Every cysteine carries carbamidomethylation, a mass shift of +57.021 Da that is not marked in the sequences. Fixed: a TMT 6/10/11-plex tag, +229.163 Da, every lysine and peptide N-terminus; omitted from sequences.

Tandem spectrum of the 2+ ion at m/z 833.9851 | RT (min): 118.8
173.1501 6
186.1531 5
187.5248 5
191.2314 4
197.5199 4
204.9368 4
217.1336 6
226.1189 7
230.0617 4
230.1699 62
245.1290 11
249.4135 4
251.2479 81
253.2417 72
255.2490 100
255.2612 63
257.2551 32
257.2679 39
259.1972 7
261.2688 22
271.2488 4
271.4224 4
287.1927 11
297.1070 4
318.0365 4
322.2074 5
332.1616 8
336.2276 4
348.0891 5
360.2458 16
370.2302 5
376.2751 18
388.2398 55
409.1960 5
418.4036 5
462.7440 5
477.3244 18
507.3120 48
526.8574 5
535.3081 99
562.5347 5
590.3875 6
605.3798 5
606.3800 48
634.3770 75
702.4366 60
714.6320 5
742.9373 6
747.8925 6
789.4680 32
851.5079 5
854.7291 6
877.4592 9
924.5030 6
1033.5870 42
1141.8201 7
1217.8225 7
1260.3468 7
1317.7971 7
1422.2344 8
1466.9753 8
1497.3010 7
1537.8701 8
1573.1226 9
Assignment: GTFVPFSPQTK (0.99)
Modifications: only the fixed ones
Calculated mass: 1665.9496 Da
Explained intensity: 49%
Bond coverage: 9 of 10
Organism: Cyprinodon variegatus
Neutral mass: 1665.956 Da
Residues whose order the peaks leave open: P5-F6
Matched peaks: 535.3081 -> b3+; 634.3770 -> b4+; 230.1699 -> cleaved tag; 702.4366 -> y4+; 388.2398 -> b2+; 507.3120 -> a3+; 606.3800 -> a4+; 1033.5870 -> y7+; 789.4680 -> y5+; 376.2751 -> y1+; 477.3244 -> y2+; 360.2458 -> a2+; 287.1927 -> b1+; 332.1616 -> int. PFS; 259.1972 -> a1+; 605.3798 -> y3+; 370.2302 -> b2-H2O+

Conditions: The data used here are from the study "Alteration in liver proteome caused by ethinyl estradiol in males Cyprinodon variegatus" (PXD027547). The sample comes from Cyprinodon variegatus. Liver proteins extracted in urea/thiourea/CHAPS by sonication, acetone precipitated, trypsin digested, TMT10-plex labelled, pooled, high-pH reversed-phase fractionated into 8 fractions; nanoLC (EASY-nLC) ESI-MS/MS on LTQ Orbitrap Elite. Experimental condition: run type: fraction series; material: liver; sex: male; TMT mix: 5 ethinyl estradiol 100 ng/L pools and 5 solvent control (DMSO) pools; time: 7 days exposure. The protease used was trypsin. Measurements were performed with LTQ Orbitrap Elite as the instrument.